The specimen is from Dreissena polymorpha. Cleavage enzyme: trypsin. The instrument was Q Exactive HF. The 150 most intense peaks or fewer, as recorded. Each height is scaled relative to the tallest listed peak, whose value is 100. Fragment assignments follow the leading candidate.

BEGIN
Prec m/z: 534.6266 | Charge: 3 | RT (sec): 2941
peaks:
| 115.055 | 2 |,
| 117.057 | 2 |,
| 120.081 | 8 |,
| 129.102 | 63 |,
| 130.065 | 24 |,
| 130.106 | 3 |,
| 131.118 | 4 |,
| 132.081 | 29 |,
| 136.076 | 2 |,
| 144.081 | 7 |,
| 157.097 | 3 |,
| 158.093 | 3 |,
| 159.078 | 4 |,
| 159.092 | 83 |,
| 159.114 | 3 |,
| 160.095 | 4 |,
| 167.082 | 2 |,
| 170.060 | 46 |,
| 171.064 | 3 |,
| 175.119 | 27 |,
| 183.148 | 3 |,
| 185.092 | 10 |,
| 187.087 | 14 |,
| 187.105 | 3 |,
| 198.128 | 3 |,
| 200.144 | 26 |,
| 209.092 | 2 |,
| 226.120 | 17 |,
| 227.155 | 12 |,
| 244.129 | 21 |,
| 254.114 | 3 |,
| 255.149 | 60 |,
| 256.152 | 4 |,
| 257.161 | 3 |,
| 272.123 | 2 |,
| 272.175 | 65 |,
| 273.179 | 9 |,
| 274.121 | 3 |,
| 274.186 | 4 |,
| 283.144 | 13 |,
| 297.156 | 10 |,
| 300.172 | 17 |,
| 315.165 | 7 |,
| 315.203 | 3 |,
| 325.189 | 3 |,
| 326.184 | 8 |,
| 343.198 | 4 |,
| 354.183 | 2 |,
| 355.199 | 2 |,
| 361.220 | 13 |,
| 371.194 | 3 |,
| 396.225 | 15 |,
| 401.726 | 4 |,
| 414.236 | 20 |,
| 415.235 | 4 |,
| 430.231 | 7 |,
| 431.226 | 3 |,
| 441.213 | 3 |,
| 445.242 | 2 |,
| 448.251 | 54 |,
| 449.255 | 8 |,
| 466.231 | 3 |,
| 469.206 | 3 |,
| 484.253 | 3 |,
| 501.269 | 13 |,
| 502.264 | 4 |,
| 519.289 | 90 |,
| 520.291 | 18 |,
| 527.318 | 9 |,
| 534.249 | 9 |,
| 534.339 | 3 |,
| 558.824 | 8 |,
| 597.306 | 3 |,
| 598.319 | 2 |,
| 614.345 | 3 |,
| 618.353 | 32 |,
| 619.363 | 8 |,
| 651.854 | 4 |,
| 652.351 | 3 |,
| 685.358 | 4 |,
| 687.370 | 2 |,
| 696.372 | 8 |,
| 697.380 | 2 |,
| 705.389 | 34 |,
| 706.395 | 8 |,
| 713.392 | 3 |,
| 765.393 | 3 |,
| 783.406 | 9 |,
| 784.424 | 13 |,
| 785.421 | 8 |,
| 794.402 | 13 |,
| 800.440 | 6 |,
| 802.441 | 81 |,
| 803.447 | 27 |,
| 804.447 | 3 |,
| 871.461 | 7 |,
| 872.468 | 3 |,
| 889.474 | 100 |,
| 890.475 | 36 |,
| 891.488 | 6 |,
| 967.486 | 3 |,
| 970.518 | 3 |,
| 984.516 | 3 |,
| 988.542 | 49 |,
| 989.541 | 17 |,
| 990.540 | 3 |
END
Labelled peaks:
int. SP-CO	157.097
y1-NH3	158.093
int. AS	159.078
immonium W	159.092
immonium W iso1	160.095
int. SP-H2O	167.082
y1	175.119
int. SP	185.092
int. DK	244.129
int. SPS-H2O	254.114
y2-NH3	257.161
int. SPS	272.123
a2	272.175
a2 iso1	273.179
y2	274.186
b2	300.172
int. ADK	315.165
int. KVS	315.203
int. DKV	343.198
int. PSVA	355.199
y3	361.220
int. VSPS	371.194
y8++	401.726
int. ADKV	414.236
int. DKVS	430.231
y4-NH3	431.226
y9++	445.242
y4	448.251
y4 iso1	449.255
b9-NH3++	484.253
y5-NH3	502.264
y5	519.289
y5 iso1	520.291
y11++	558.824
b5-NH3	597.306
y6	618.353
y13++	651.854
y13++ iso1	652.351
y7-H2O	687.370
b6-NH3	696.372
b6-NH3 iso1	697.380
y7	705.389
y7 iso1	706.395
b6	713.392
b7-NH3	783.406
y8-H2O	784.424
y8-H2O iso1	785.421
y8	802.441
y8 iso1	803.447
y8 iso2	804.447
y9-H2O	871.461
y9-H2O iso1	872.468
y9	889.474
y9 iso1	890.475
b9-NH3	967.486
b9	984.516
y10	988.542
y10 iso1	989.541
y10 iso2	990.540
Peptide call: WLADKVSPSVASSVR
Posterior probability: 99%
Not ruled out: nothing close
Elemental formula: C71H116N20O22; Calculated mass: 1600.8573 Da; Precursor mass error: +0.4 ppm; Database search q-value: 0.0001; Protein match: Triosephosphate isomerase (DPMN_130330, A0A9D4H4Y6)